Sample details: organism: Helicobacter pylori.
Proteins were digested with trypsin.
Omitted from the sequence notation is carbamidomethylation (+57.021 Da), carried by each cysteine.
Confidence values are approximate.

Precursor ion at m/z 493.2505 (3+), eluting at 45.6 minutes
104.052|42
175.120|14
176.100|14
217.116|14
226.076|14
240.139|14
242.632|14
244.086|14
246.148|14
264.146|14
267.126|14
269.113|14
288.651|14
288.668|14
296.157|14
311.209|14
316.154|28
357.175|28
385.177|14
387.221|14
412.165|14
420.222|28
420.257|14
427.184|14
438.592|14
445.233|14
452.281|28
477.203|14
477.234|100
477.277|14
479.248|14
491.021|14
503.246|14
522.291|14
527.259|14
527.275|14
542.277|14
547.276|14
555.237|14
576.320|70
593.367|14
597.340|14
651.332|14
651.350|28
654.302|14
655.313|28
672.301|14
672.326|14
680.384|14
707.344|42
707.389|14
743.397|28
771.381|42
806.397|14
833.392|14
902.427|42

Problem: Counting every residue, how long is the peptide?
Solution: 14 residues in total.

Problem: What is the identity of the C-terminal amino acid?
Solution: Arginine, written R.

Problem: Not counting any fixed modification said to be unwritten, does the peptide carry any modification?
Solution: Modifications to report: none.

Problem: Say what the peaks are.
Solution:
175.120	y1 +R
420.222	y4 +GST
477.234	y5 +G
576.320	y6 +V
707.344	y7 +M
357.175	b3 +NEI
672.326	b6 +SEV
771.381	b7 +V
902.427	b8 +M
427.184	b4-17
555.237	b5-18
654.302	b6-18
743.397	a7
104.052	Imm-M

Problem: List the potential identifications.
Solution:
1. NEISEVVMVGGSTR (99%)

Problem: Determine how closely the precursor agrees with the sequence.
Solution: Referenced to the computed m/z of 493.2487, the error is +3.7 ppm.